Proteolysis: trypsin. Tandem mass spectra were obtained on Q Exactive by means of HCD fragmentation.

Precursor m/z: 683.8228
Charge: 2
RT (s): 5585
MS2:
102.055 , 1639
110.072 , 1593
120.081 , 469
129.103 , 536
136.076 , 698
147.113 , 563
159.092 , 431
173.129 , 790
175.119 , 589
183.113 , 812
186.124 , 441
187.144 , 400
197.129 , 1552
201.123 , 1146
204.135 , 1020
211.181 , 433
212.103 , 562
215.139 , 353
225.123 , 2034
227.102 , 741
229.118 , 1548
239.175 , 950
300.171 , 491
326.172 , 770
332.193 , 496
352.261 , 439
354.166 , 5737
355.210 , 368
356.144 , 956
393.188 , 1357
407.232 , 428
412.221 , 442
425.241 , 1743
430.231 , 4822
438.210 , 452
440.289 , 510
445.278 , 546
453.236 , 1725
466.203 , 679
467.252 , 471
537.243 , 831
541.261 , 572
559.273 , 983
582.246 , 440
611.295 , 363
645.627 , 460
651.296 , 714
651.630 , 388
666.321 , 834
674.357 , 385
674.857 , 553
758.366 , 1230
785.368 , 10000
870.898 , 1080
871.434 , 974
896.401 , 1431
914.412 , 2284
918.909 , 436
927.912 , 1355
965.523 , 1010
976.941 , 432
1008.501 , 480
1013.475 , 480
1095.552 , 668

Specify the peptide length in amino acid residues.
Peptide length = 12 residues.

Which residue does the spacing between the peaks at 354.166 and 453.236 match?
For a gap of 99.070, the match is valine (V), with residue mass 99.068.

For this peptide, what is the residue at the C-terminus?
Lysine, written K.

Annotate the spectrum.
147.11 -> y1, 204.14 -> y2, 430.23 -> y4, 559.27 -> y5, 785.37 -> y7, 393.19 -> y7++, 914.41 -> y8, 1013.48 -> y9, 225.12 -> b2, 354.17 -> b3, 453.24 -> b4, 129.10 -> y1-H2O, 186.12 -> y2-H2O, 412.22 -> y4-H2O, 541.26 -> y5-H2O, 896.40 -> y8-H2O, 197.13 -> a2, 326.17 -> a3, 425.24 -> a4, 201.12 -> internal EV-CO, 227.10 -> internal EP, 229.12 -> internal EV, 356.14 -> internal EPE, 102.06 -> immonium E

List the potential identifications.
  (pyro)-QLEVEPEEPEGK - 0.99

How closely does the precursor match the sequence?
m/z (calc) = 683.8223; error = +0.8 ppm.

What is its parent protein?
Lon protease homolog, mitochondrial (LONP1, A0A1D5NYJ2, Gallus gallus), residues 200 to 211.